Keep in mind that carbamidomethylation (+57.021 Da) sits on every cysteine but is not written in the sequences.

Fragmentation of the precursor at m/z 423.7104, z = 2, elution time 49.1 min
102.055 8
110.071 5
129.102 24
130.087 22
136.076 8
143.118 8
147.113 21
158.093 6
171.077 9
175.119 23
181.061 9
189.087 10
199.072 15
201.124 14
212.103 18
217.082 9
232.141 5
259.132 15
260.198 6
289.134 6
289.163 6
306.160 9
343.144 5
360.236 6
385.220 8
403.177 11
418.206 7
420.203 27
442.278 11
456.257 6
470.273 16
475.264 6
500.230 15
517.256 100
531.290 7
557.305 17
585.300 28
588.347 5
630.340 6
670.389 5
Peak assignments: 102.06 = a1 | 158.09 = y1-17 | 175.12 = y1 | 189.09 = a2 | 199.07 = b2-18 | 201.12 = internal SI | 212.10 = internal PN | 217.08 = b2 | 259.13 = y4(2+) | 289.13 = y2-17 | 306.16 = y2 | 343.14 = internal PNM | 403.18 = y3-17 | 420.20 = y3 | 500.23 = y4-17 | 517.26 = y4 | 630.34 = y5
Best hit: ESIPNMR - very high, 99%
Precursor mass error: -0.3 ppm; Bond coverage: 5 of 6; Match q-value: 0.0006; Protein: Beta-eliminating lyase (tnaA, D5RF17); Precursor neutral mass: 845.406 Da

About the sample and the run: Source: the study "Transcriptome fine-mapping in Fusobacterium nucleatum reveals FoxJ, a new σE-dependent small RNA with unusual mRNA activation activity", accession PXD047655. Organism of origin: Fusobacterium nucleatum subsp. nucleatum ATCC 23726. Recorded for this sample: strain: ATCC 23726; material: cells; genome: NZ_CP028109.1. Protein cleavage by trypsin. Spectra were acquired by HCD fragmentation; the instrument was Orbitrap Fusion.